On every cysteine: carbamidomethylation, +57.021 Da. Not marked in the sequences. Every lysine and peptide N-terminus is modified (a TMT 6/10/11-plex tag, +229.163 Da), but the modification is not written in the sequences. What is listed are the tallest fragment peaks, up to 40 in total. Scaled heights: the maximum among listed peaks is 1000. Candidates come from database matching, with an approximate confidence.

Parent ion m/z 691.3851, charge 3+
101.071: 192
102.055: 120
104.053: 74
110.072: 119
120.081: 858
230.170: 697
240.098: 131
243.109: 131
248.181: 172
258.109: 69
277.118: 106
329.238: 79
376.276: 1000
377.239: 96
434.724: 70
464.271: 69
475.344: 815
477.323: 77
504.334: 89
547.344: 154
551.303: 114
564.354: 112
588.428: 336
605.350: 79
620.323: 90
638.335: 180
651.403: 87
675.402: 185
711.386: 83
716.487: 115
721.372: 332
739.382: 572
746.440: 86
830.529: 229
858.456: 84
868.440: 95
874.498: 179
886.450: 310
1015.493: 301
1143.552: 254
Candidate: FSSSTFEQVNQLVK
Match probability: 99%
Close rivals: none
Molecular formula: C88[13C]8H152N20[15N]2O28 | Backbone bonds with an ion: 13 of 13 | Protein's organism: Mus musculus | Order not shown by the fragments: none
Ions assigned:
y1 376.276
imm(F) 120.081
y2 475.344
tag ion 230.170
b5 739.382
y3 588.428
b5-H2O 721.372
b6 886.450
b7 1015.493
b8 1143.552
y5 830.529
imm(Q) 101.071
b4 638.335
internal NQ 243.109
internal EQ-H2O 240.098
imm(E) 102.055
y4 716.487
b3 551.303
internal FE 277.118
b1 377.239
b6-H2O 868.440
b4-H2O 620.323
a6 858.456
a5 711.386
b2 464.271
internal EQ 258.109

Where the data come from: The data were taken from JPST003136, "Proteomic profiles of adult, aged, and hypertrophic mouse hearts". This sample is of Mus musculus origin. The sample: strain: C57BL/6J; material: heart left ventricle. The enzyme used for digestion was trypsin. Acquisition details: instrument Q Exactive, fragmentation HCD.